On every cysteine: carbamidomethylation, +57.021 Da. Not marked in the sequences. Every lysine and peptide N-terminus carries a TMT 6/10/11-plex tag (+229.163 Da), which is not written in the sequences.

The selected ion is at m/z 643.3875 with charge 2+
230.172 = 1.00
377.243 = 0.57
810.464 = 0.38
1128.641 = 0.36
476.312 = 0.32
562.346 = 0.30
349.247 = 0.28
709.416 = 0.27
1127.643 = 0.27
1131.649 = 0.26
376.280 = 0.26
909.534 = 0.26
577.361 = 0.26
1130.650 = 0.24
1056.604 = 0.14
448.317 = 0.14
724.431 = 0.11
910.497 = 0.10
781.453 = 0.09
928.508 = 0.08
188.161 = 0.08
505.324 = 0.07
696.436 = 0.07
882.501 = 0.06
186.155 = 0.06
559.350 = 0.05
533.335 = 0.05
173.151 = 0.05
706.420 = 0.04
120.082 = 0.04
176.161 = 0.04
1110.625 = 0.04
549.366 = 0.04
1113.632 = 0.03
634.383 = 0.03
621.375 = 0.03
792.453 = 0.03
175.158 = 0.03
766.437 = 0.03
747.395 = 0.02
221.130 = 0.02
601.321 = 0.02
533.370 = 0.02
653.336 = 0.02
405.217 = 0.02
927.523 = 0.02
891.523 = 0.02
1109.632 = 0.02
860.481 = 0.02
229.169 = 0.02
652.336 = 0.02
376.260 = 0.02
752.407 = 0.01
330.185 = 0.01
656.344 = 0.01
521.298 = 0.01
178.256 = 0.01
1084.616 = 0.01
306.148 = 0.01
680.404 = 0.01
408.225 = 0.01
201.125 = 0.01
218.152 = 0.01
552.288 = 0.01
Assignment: FVTFGEK, probability 99%
Modifications: only the fixed ones
Calculated monoisotopic mass: 1284.7484 Da
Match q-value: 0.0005
Protein: Delta-aminolevulinic acid dehydratase (Dhaf_3351, B8G2L9)
Residues: 35-41
Specificity: one end was not made by the enzyme
Fragment annotation:
230.172 = 1.00 intact tag
377.243 = 0.57 b1
810.464 = 0.38 y5
1128.641 = 0.36 unknown
476.312 = 0.32 b2
562.346 = 0.30 y3
349.247 = 0.28 a1
709.416 = 0.27 y4
1127.643 = 0.27 unknown
1131.649 = 0.26 unknown
376.280 = 0.26 y1
909.534 = 0.26 y6
577.361 = 0.26 b3
1130.650 = 0.24 unknown
1056.604 = 0.14 unknown
448.317 = 0.14 a2
724.431 = 0.11 b4
910.497 = 0.10 b6
781.453 = 0.09 b5
928.508 = 0.08 unknown
188.161 = 0.08 unknown
505.324 = 0.07 y2
696.436 = 0.07 a4
882.501 = 0.06 a6
186.155 = 0.06 unknown
559.350 = 0.05 b3-18
533.335 = 0.05 unknown
173.151 = 0.05 unknown
706.420 = 0.04 b4-18
120.082 = 0.04 immonium F
176.161 = 0.04 unknown
1110.625 = 0.04 unknown
549.366 = 0.04 a3
1113.632 = 0.03 unknown
634.383 = 0.03 precursor-18(2+)
621.375 = 0.03 unknown
792.453 = 0.03 y5-18
175.158 = 0.03 unknown
766.437 = 0.03 unknown
747.395 = 0.02 unknown
221.130 = 0.02 unknown
601.321 = 0.02 unknown
533.370 = 0.02 unknown
653.336 = 0.02 unknown
405.217 = 0.02 internal VTFG
927.523 = 0.02 unknown
891.523 = 0.02 y6-18
1109.632 = 0.02 unknown
860.481 = 0.02 unknown
229.169 = 0.02 unknown
652.336 = 0.02 unknown
376.260 = 0.02 unknown
752.407 = 0.01 unknown
330.185 = 0.01 unknown
656.344 = 0.01 unknown
521.298 = 0.01 unknown
178.256 = 0.01 unknown
1084.616 = 0.01 unknown
306.148 = 0.01 internal TFG
680.404 = 0.01 unknown
408.225 = 0.01 unknown
201.125 = 0.01 internal VT
218.152 = 0.01 unknown
552.288 = 0.01 unknown

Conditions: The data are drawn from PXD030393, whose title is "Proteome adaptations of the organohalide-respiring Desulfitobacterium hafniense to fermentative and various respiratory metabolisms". Organism(s): Desulfitobacterium hafniense DCB-2. Recorded for this sample: strain: DCB-2; material: cells; extract: OFF-Gel peptide fraction; fraction: 07. Enzyme: trypsin. Run on Orbitrap Fusion Lumos, fragmented with HCD.